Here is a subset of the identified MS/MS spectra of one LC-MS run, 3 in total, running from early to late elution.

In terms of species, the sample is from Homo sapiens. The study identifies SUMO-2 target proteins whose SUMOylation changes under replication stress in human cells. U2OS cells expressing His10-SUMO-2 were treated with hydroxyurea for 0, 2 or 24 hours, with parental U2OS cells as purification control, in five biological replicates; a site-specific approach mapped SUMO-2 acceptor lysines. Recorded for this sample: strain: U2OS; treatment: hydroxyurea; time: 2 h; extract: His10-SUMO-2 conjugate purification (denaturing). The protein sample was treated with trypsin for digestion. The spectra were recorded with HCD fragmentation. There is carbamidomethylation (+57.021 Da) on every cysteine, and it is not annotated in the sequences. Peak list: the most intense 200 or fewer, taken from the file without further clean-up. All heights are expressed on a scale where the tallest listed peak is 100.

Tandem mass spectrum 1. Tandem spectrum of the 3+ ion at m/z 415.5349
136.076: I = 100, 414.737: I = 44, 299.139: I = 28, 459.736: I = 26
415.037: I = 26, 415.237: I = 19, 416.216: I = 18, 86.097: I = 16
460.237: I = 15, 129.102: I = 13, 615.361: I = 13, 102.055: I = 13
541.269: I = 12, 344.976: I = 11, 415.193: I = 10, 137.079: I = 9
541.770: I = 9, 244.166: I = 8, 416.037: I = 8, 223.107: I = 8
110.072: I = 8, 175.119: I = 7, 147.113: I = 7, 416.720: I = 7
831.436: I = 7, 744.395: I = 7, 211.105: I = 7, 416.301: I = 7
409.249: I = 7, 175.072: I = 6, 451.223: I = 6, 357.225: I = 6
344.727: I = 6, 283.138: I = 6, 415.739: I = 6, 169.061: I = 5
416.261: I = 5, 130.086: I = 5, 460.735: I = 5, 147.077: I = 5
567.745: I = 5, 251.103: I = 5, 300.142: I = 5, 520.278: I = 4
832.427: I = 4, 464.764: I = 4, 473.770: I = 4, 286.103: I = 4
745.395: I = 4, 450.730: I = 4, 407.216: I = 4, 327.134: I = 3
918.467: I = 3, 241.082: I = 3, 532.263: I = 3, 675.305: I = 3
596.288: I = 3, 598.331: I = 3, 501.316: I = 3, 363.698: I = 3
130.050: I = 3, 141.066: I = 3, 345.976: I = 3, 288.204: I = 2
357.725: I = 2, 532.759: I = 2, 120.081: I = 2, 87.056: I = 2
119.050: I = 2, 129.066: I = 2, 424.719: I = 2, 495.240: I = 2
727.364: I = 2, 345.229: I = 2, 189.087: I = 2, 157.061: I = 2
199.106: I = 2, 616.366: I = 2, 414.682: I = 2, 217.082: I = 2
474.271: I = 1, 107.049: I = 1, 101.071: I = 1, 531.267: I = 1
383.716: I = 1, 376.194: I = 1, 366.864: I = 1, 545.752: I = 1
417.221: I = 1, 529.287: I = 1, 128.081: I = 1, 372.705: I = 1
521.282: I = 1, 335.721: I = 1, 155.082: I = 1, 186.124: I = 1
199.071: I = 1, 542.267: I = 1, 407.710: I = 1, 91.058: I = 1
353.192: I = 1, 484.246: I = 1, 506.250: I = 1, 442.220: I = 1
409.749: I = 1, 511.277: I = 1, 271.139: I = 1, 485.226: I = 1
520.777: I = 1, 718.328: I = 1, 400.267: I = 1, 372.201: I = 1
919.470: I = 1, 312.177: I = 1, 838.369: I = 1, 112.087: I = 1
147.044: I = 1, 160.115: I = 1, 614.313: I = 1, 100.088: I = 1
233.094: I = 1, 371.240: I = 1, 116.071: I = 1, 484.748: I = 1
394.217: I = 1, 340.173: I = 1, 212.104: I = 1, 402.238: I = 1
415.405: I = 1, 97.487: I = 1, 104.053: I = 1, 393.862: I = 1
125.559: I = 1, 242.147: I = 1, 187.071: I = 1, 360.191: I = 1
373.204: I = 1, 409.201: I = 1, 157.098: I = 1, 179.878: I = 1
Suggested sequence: YYSSENTRPK [secure]
Modified residues: none
Monoisotopic mass: 1243.5833 Da
Error: -0.4 ppm
Explained intensity: 51%
Organism: Homo sapiens
Fragment ions: 147.113 [y1+]; 244.166 [y2+]; 400.267 [y3+]; 501.316 [y4+]; 615.361 [y5+]; 744.395 [y6+]; 372.705 [y6++]; 831.436 [y7+]; 918.467 [y8+]; 459.736 [y8++]; 541.269 [y9++]; 327.134 [b2+]; 129.102 [y1-H2O+]; 130.086 [y1-NH3+]; 598.331 [y5-NH3+]; 363.698 [y6-H2O++]; 407.216 [y7-H2O++]; 407.710 [y7-NH3++]; 450.730 [y8-H2O++]; 451.223 [y8-NH3++]; 532.263 [y9-H2O++]; 299.139 [a2+]; 147.077 [internal SS-CO]; 157.061 [internal SS-H2O]; 175.072 [internal SS]; 189.087 [internal SE-CO]; 199.071 [internal SE-H2O]; 217.082 [internal SE]; 223.107 [internal YS-CO]; 233.094 [internal YS-H2O]; 251.103 [internal YS]; 372.201 [internal NTR]; 87.056 [Imm-N]; 102.055 [Imm-E]; 112.087 [Imm-R-NH3]; 136.076 [Imm-Y]; 137.079 [Imm-Y M+1]; 300.142 [a2+ M+1]; 373.204 [y6++ M+1]; 460.237 [y8++ M+1]; 460.735 [y8++ M+2]; 541.770 [y9++ M+1]; 542.267 [y9++ M+2]; 616.366 [y5+ M+1]; 745.395 [y6+ M+1]; 919.470 [y8+ M+1]

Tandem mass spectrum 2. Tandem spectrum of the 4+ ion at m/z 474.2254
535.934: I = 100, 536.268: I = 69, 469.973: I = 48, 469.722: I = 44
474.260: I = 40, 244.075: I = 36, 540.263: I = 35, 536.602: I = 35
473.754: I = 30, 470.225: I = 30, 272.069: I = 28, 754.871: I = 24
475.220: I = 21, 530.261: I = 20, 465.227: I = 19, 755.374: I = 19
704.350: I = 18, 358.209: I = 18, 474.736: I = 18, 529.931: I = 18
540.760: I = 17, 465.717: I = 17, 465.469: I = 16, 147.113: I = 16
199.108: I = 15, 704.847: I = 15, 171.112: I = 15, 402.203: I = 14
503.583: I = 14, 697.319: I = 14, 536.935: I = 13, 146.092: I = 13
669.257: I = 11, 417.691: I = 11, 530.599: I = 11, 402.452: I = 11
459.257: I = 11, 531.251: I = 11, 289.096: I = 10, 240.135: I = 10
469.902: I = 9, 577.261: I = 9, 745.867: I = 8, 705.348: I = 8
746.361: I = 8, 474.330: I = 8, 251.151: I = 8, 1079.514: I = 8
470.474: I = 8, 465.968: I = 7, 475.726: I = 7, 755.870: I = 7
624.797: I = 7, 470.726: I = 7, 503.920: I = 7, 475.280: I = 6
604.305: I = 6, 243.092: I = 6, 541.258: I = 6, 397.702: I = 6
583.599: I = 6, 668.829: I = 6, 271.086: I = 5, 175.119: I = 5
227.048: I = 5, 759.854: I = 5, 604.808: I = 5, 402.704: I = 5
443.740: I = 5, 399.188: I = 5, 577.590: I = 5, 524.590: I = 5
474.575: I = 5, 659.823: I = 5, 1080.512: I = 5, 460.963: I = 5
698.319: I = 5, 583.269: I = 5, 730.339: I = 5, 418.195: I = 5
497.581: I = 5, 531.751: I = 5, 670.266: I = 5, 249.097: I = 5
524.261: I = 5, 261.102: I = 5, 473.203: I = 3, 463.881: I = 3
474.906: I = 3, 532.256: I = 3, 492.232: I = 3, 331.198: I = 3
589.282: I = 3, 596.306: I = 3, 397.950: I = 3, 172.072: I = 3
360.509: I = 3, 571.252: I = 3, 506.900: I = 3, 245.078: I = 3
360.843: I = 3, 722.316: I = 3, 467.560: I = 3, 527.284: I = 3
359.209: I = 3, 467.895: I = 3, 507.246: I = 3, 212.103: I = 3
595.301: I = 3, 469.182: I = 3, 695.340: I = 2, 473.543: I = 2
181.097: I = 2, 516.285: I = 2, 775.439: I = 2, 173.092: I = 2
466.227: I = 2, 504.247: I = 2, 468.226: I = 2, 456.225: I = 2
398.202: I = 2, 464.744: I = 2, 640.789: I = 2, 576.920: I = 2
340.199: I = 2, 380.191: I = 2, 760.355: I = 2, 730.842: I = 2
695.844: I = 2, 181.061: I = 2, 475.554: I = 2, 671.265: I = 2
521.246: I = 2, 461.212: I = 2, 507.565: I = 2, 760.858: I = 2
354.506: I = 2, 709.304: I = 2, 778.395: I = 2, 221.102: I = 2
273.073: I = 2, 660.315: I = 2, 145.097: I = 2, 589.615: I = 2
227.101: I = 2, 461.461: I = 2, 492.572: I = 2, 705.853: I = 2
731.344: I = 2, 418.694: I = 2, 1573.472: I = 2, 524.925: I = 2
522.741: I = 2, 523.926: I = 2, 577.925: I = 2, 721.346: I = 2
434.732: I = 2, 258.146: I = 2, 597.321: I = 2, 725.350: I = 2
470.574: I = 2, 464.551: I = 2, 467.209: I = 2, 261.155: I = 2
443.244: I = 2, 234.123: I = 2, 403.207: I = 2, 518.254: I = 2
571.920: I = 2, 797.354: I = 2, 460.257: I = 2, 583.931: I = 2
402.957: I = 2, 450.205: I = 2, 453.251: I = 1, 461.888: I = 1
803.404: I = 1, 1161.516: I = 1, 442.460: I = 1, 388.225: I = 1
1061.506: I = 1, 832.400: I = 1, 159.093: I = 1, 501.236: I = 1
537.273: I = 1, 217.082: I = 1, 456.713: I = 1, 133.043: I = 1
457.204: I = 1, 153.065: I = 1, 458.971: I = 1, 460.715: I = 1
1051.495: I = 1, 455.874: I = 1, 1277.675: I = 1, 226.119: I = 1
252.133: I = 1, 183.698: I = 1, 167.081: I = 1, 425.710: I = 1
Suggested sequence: QCPTAEKPEQEHTPNK [secure]
Modified residues: only the fixed ones
Monoisotopic mass: 1892.8687 Da
Error: +2.0 ppm
Explained intensity: 58%
Organism: Homo sapiens
Fragment ions: 147.113 [y1+]; 261.155 [y2+]; 358.209 [y3+]; 459.257 [y4+]; 725.350 [y6+]; 1079.514 [y9+]; 540.263 [y9++]; 360.509 [y9+++]; 604.305 [y10++]; 668.829 [y11++]; 704.350 [y12++]; 469.902 [y12+++]; 754.871 [y13++]; 503.583 [y13+++]; 803.404 [y14++]; 535.934 [y14+++]; 402.203 [y14++++]; 589.282 [y15+++]; 289.096 [b2+]; 456.713 [b8++]; 583.269 [b15+++]; 340.199 [y3-H2O+]; 1061.506 [y9-H2O+]; 531.251 [y9-H2O++]; 595.301 [y10-H2O++]; 659.823 [y11-H2O++]; 660.315 [y11-NH3++]; 695.340 [y12-H2O++]; 745.867 [y13-H2O++]; 271.086 [b2-H2O+]; 272.069 [b2-NH3+]; 469.182 [b4-H2O+]; 797.354 [b7-H2O+]; 399.188 [b7-H2O++]; 640.789 [b11-H2O++]; 261.102 [a2+]; 469.722 [precursor-H2O++++]; 469.973 [precursor-NH3++++]; 145.097 [internal TA-CO]; 171.112 [internal PT-CO]; 173.092 [internal TA]; 181.097 [internal PT-H2O]; 199.108 [internal PT]; 212.103 [internal PN]; 227.101 [internal PE]; 240.135 [internal EK-H2O]; 258.146 [internal EK]; 527.284 [internal PTAEK]; 722.316 [internal PEQEHT]; 133.043 [Imm-C(cam)]; 273.073 [b2-NH3+ M+1]; 359.209 [y3+ M+1]; 360.843 [y9+++ M+1]; 402.452 [y14++++ M+1]; 402.704 [y14++++ M+2]; 402.957 [y14++++ M+3]; 460.257 [y4+ M+1]; 470.225 [precursor-NH3++++ M+1]; 470.474 [precursor-NH3++++ M+2]; 470.726 [precursor-NH3++++ M+3]; 503.920 [y13+++ M+1]; 531.751 [y9-H2O++ M+1]; 532.256 [y9-H2O++ M+2]; 536.268 [y14+++ M+1]; 536.602 [y14+++ M+2]; 536.935 [y14+++ M+3]; 540.760 [y9++ M+1]; 541.258 [y9++ M+2]; 583.599 [b15+++ M+1]; 583.931 [b15+++ M+2]; 589.615 [y15+++ M+1]; 604.808 [y10++ M+1]; 695.844 [y12-H2O++ M+1]; 704.847 [y12++ M+1]; 705.348 [y12++ M+2]; 705.853 [y12++ M+3]; 755.374 [y13++ M+1]; 755.870 [y13++ M+2]; 1080.512 [y9+ M+1]

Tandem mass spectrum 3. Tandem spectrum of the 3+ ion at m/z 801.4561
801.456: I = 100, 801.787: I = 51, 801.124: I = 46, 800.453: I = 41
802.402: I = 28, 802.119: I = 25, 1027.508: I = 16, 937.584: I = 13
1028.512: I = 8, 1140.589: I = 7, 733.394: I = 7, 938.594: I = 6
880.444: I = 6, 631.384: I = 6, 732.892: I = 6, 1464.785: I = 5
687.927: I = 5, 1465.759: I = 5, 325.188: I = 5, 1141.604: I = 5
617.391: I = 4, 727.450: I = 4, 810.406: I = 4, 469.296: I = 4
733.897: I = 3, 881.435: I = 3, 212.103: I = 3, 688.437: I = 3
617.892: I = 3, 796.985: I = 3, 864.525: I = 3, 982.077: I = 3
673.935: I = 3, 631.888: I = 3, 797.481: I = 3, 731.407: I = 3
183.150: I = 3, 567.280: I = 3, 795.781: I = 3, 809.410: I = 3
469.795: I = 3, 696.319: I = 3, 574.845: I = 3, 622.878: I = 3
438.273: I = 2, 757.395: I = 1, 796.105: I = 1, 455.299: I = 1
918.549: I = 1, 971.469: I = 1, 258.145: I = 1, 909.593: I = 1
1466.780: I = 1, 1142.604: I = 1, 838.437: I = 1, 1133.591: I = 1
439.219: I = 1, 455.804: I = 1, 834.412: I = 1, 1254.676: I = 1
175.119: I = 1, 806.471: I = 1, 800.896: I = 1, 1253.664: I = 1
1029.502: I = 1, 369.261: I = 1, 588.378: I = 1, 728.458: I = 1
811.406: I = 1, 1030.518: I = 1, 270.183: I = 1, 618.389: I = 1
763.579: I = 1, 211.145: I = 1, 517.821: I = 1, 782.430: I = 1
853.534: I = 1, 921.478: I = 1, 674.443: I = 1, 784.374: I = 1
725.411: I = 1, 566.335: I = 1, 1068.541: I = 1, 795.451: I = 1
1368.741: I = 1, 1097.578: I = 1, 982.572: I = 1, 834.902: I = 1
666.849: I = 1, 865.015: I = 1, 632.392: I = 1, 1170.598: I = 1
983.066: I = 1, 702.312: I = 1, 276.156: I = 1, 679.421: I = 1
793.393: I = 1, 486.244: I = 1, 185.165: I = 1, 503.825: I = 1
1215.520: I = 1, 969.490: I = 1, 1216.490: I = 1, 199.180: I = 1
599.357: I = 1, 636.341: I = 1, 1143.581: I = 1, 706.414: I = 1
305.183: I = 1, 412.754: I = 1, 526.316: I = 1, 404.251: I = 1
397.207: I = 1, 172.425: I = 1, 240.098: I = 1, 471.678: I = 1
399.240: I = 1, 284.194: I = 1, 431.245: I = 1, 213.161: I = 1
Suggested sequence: VLRETKPIPNLIFAIEQYEK isolated at M+1 [probable]
Modified residues: none
Monoisotopic mass: 2400.3417 Da
Explained intensity: 71%
Organism: Homo sapiens
Fragment ions: 276.156 [y2+]; 439.219 [y3+]; 567.280 [y4+]; 696.319 [y5+]; 809.410 [y6+]; 880.444 [y7+]; 1027.508 [y8+]; 1140.589 [y9+]; 1253.664 [y10+]; 1464.785 [y12+]; 732.892 [y12++]; 213.161 [b2+]; 369.261 [b3+]; 599.357 [b5+]; 727.450 [b6+]; 412.754 [b7++]; 937.584 [b8+]; 469.296 [b8++]; 517.821 [b9++]; 574.845 [b10++]; 631.384 [b11++]; 687.927 [b12++]; 796.985 [b14++]; 853.534 [b15++]; 982.077 [b17++]; 258.145 [y2-H2O+]; 566.335 [b10-NH3++]; 622.878 [b11-NH3++]; 679.421 [b12-NH3++]; 185.165 [a2+]; 909.593 [a8+]; 795.451 [precursor-NH3+++]; 801.124 [precursor+++]; 183.150 [internal PI-CO]; 211.145 [internal PI]; 212.103 [internal PN]; 325.188 [internal IPN]; 438.273 [internal IPNL]; 469.795 [b8++ M+1]; 631.888 [b11++ M+1]; 632.392 [b11++ M+2]; 728.458 [b6+ M+1]; 733.394 [y12++ M+1]; 733.897 [y12++ M+2]; 795.781 [precursor-NH3+++ M+1]; 797.481 [b14++ M+1]; 801.456 [precursor+++ M+1]; 801.787 [precursor+++ M+2]; 802.119 [precursor+++ M+3]; 810.406 [y6+ M+1]; 811.406 [y6+ M+2]; 938.594 [b8+ M+1]; 982.572 [b17++ M+1]; 983.066 [b17++ M+2]; 1028.512 [y8+ M+1]; 1254.676 [y10+ M+1]